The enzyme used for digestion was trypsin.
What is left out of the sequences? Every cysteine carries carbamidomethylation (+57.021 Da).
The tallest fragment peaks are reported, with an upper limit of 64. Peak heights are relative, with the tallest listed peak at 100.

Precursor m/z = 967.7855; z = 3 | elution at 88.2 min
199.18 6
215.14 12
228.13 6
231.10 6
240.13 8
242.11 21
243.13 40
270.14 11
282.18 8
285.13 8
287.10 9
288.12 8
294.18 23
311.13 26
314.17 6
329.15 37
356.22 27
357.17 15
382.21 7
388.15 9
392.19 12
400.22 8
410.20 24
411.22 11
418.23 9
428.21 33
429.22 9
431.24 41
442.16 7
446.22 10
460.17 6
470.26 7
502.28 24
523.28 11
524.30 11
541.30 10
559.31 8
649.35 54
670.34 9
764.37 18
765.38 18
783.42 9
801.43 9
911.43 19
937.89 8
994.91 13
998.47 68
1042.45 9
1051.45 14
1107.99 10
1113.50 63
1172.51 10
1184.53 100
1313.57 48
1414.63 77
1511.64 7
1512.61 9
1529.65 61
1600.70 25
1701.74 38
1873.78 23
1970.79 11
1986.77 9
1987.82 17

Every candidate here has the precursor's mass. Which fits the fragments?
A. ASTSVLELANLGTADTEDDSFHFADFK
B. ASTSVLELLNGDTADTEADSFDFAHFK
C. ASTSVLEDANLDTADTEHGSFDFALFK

Choice B, ASTSVLELLNGDTADTEADSFDFAHFK.

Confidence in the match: 99%
Peak annotations: [(1184.53, "y10"), (1414.63, "y12"), (998.47, "y8"), (1113.50, "y9"), (1529.65, "y13"), (649.35, "y5"), (1313.57, "y11"), (431.24, "y3"), (243.13, "y4-NH3++"), (1701.74, "y15"), (329.15, "b4-H2O"), (428.21, "b5-H2O"), (356.22, "int(LEL)"), (1600.70, "y14"), (502.28, "y4"), (294.18, "y2"), (1873.78, "y17"), (242.11, "b3-H2O"), (911.43, "y7"), (764.37, "y6"), (1987.82, "y18"), (1970.79, "y18-NH3"), (446.22, "b5"), (541.30, "b6-H2O"), (1512.61, "y13-NH3"), (418.23, "a5"), (287.10, "int(NGD)"), (388.15, "int(NGDT)"), (1042.45, "y19-NH3++"), (801.43, "b8"), (783.42, "b8-H2O"), (670.34, "b7-H2O"), (288.12, "int(DTA)"), (285.13, "int(HF)"), (559.31, "b6"), (470.26, "int(ELLN)"), (1511.64, "y13-H2O"), (228.13, "int(LN)"), (231.10, "int(TE)")]